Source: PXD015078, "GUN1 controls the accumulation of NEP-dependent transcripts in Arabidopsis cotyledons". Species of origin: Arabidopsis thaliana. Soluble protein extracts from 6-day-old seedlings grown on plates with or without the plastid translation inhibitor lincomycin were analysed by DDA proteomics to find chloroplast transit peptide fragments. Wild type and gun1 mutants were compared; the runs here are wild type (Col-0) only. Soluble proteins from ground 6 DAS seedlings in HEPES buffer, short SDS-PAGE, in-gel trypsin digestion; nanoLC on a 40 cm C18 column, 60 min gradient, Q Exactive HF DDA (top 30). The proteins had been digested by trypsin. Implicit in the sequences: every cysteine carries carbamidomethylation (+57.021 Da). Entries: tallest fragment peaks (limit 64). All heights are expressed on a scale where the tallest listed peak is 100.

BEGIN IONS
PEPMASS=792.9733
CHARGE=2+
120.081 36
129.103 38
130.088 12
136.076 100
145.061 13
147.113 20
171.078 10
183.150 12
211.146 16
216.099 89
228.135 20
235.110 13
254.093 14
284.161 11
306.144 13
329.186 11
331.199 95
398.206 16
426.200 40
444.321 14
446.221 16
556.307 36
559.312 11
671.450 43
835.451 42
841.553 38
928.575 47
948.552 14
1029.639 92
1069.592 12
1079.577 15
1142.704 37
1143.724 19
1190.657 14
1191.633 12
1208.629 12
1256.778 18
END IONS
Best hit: SGALNLTSGIGGLALLK
Conf.: tentative
Alternatives: SGAINLTSGIGGLALLK, tentative
Assignments for the leading candidate: 147.113 -> y1 | 444.321 -> y4 | 671.450 -> y7 | 841.553 -> y9 | 928.575 -> y10 | 1029.639 -> y11 | 1142.704 -> y12 | 1256.778 -> y13 | 145.061 -> b2 | 216.099 -> b3 | 329.186 -> b4 | 556.307 -> b6 | 129.103 -> y1-H2O | 130.088 -> y1-NH3 | 426.200 -> b5-NH3 | 228.135 -> internal LN